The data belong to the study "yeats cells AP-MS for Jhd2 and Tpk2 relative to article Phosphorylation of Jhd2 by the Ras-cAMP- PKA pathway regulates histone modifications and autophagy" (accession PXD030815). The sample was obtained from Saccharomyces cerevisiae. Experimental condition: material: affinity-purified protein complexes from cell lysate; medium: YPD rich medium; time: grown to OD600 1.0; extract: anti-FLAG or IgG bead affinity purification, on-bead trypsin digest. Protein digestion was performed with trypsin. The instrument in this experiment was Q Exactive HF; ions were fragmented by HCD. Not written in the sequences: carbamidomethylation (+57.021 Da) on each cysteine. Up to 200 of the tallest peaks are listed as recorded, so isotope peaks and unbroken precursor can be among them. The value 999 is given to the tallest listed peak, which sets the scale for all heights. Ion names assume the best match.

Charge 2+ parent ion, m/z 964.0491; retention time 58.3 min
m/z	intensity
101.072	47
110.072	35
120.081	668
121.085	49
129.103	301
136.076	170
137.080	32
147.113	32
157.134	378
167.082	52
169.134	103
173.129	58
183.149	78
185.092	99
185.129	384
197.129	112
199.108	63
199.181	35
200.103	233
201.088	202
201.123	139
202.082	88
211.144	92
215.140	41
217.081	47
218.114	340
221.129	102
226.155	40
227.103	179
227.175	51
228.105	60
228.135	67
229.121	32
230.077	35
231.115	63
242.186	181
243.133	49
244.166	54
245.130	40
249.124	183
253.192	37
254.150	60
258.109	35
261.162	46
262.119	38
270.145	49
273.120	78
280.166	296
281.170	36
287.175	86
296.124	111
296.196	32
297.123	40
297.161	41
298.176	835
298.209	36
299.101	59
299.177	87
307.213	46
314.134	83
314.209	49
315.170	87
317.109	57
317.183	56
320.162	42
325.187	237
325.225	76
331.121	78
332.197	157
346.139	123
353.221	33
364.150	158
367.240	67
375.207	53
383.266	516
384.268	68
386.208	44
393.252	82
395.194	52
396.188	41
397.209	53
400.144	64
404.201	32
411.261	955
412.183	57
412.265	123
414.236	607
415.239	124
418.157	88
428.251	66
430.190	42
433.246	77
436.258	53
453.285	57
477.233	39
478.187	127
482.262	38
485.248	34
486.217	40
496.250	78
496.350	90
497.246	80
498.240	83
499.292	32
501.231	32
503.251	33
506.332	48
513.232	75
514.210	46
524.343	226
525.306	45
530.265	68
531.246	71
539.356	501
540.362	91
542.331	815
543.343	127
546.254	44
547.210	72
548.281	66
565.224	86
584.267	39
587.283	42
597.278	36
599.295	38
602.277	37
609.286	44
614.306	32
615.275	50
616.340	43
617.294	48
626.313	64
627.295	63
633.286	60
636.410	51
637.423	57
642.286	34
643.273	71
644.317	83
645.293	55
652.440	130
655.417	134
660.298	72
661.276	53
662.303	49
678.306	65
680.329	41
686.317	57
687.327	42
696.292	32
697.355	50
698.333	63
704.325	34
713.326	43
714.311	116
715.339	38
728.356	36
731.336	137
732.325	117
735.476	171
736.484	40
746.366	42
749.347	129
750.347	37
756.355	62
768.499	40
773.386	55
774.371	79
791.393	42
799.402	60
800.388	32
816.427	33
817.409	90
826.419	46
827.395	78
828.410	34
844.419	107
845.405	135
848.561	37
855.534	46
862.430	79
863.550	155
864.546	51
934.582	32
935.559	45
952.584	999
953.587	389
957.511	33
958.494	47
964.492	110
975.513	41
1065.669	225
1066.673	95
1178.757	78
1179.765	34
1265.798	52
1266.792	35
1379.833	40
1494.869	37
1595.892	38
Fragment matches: y2 (218.114); y3 (317.183); y4 (414.236); y5 (542.331); y6 (655.417); y7 (768.499); y8 (855.534); y9 (952.584); y10 (1065.669); y11 (1178.757); y13 (1379.833); y14 (1494.869); y15 (1595.892); b2 (185.129); b3 (332.197); b4 (433.246); b7 (749.347); b8 (862.430); b9 (975.513); y2-H2O (200.103); y2-NH3 (201.088); y4-NH3 (397.209); y5-NH3 (525.306); y9-H2O (934.582); y9-NH3 (935.559); b5-H2O (530.265); b6-NH3 (645.293); b7-H2O (731.336); b7-NH3 (732.325); b8-H2O (844.419); b8-NH3 (845.405); b9-H2O (957.511); b9-NH3 (958.494); a2 (157.134); int(LPS-H2O) (280.166); int(SLL-H2O) (296.196); int(LPS) (298.176); int(DNS-H2O) (299.101); int(SLL) (314.209); int(DNS) (317.109); int(PVQ) (325.187); int(KPV) (325.225); int(FTD-H2O) (346.139); int(FTD) (364.150); int(SLLP) (411.261); int(TDNS) (418.157); int(NSLL) (428.251); int(KPVQ) (453.285); int(IFTD) (477.233); int(PSLIK) (539.356); int(PSLIKP) (636.410); Q immonium (101.072); F immonium (120.081); F immonium isotope (121.085); int(LPS-H2O) isotope (281.170); int(LPS) isotope (299.177); int(SLLP) isotope (412.265); y4 isotope (415.239); int(PSLIK) isotope (540.362); b7 isotope (750.347); y9 isotope (953.587); y10 isotope (1066.673); y11 isotope (1179.765)
Peptide call: AIFTDNSLLPSLIKPVQA
Chance of being right: 0.99
Runners-up: n/a
Formula: C89H147N21O26 | Theoretical neutral mass: 1926.0826 Da | Mass error: +0.5 ppm | Intensity explained: 55% | Bonds covered: 14 of 17 | Neutral mass: 1926.084 Da | Order not shown by the fragments: A1-I2, N6-S7, Q17-A18